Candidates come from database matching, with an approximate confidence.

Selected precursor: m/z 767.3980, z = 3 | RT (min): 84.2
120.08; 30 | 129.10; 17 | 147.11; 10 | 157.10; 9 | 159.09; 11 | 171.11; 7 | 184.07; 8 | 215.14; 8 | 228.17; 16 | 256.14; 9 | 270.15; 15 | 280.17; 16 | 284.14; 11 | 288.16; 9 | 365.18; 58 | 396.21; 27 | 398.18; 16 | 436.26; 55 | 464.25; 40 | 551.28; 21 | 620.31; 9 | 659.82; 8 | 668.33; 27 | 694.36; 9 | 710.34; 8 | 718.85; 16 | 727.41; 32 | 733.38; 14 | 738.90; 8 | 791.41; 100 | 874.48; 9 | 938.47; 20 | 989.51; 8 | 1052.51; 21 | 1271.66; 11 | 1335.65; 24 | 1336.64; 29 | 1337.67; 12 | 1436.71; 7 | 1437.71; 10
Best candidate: [Gln->pyro-Glu]-QPVGVSSIITPWNFPSAM[Oxidation]ITR
Estimated confidence: fairly confident, 90%
Modified residues: cyclisation to pyroglutamate on the N-terminus and oxidation on M18; Elemental formula: C105H162N26O30S; Precursor error: +2.2 ppm; Backbone bonds with an ion: 9 of 20; Observed mass: 2299.172 Da
Matched peaks:
791.41	y7
365.18	b4
436.26	a5
464.25	b5
727.41	y7-CH4SO
120.08	immonium F
668.33	y11++
396.21	y7++
1335.65	y11
1052.51	y9
551.28	b6
938.47	y8
129.10	int VG-CO
718.85	y12++
398.18	int PWN
280.17	a3
270.15	int SSI-H2O
733.38	b8-H2O
159.09	immonium W
284.14	int PW
1437.71	y12 M+1
288.16	int SSI
694.36	y6
620.31	b7-H2O
157.10	int VG
874.48	y8-CH4SO
256.14	int PW-CO
659.82	y11-NH3++
710.34	y12-NH3++
215.14	int IT
1436.71	y12

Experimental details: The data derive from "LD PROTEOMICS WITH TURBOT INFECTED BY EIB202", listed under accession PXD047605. Source organism: Scophthalmus maximus. Conditions of this sample: material: liver lipid droplets; time: 48 hours post-injection; treatment: PBS injection (control). The peptides result from digestion with trypsin. How were the spectra acquired? On Q Exactive HF, using HCD.